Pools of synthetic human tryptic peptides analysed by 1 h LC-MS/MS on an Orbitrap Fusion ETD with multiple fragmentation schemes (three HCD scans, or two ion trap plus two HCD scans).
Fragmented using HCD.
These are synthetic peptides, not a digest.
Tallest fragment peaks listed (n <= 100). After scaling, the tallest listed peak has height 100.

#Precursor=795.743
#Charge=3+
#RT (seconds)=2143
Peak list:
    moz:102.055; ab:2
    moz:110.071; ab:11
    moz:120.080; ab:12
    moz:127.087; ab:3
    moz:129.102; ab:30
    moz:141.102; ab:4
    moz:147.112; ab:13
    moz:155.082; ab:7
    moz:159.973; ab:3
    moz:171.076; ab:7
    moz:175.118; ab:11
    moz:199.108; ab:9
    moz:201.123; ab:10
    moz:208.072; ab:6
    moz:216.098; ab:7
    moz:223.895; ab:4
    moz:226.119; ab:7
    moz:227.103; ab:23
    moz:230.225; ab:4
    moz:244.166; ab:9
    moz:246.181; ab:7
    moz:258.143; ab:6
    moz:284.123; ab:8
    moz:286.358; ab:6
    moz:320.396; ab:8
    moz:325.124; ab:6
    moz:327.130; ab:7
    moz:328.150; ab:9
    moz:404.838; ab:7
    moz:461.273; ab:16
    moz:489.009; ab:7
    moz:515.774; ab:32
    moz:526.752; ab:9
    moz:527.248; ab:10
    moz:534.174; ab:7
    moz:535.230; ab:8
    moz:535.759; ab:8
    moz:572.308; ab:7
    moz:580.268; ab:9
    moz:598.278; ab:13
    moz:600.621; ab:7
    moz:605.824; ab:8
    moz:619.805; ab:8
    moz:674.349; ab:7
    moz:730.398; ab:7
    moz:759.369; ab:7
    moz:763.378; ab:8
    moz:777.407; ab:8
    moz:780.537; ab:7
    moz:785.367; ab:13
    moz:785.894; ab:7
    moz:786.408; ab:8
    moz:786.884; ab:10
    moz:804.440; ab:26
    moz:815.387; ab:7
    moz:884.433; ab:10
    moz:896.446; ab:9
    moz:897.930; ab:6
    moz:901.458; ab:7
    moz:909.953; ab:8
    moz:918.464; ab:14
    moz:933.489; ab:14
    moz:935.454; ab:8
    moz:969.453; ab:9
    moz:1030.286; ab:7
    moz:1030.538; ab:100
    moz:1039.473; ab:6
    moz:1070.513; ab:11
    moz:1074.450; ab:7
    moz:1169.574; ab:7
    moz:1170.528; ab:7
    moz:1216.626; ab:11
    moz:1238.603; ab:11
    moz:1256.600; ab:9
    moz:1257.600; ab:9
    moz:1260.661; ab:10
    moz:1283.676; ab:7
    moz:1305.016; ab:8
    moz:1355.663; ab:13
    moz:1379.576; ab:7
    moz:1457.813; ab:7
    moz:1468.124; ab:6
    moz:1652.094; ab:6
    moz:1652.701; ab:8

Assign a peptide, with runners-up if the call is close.
GPESQVKNTEVSVPETLESQVK, probability 0.99

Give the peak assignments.
y1 147.112
y2 246.181
y4 461.273
y7 804.440
y8 933.489
y9 1030.538
y9^2+ 515.774
y11 1216.626
b2 155.082
b3 284.123
b6 598.278
b10 1070.513
b10^2+ 535.759
b11 1169.574
b12 1256.600
b13 1355.663
y1-18 129.102
y5-18 572.308
b6-18 580.268
b10-18^2+ 526.752
b10-17^2+ 527.248
b12-18 1238.603
b12-18^2+ 619.805
a2 127.087
int. PE-28 199.108
int. SQ 216.098
int. PE 227.103
int. PET 328.150
imm(E) 102.055
b12 M+1 1257.600